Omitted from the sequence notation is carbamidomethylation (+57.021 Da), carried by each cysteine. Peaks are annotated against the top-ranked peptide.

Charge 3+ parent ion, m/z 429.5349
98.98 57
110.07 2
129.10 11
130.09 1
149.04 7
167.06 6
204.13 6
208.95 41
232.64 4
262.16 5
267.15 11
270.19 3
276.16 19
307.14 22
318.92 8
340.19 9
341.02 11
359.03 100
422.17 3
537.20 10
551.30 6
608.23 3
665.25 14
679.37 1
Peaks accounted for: 307.14: y2 +CK, 422.17: y3 +D, 537.20: y4 +D, 608.23: y5 +A, 665.25: y6 +G, 270.19: b2 +IR, 204.13: b3(2+) +H, 232.64: b4(2+) +G, 551.30: b5 +S, 276.16: b5(2+), 679.37: b7 +AG, 340.19: b7(2+), 129.10: y1-18, 130.09: y1-17, 267.15: b5-18(2+), 110.07: immonium H
Call: IRHGSAGADDCK
Estimated probability: 99%
Theoretical neutral mass: 1285.5833 Da | Precursor mass error: -0.4 ppm | Bond coverage: 9 of 11 | Protein: Hemerythrin-like domain-containing protein (PP_0536, Q88QF8) | Residues: 29-40 | Residues whose order the peaks leave open: I1-R2, C11-K12

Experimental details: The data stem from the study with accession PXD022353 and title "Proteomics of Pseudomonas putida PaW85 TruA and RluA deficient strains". Organism: Pseudomonas putida KT2440. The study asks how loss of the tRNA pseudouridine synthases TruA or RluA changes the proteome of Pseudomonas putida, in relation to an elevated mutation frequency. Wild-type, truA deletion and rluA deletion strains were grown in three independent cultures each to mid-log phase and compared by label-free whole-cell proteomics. Sample conditions: strain: PaW85 (KT2440 isogenic); material: whole cells; genotype: rluA deletion; medium: M9 glucose + casamino acids; time: mid-log phase. The proteins underwent trypsin digestion. Which instrument? LTQ Orbitrap XL.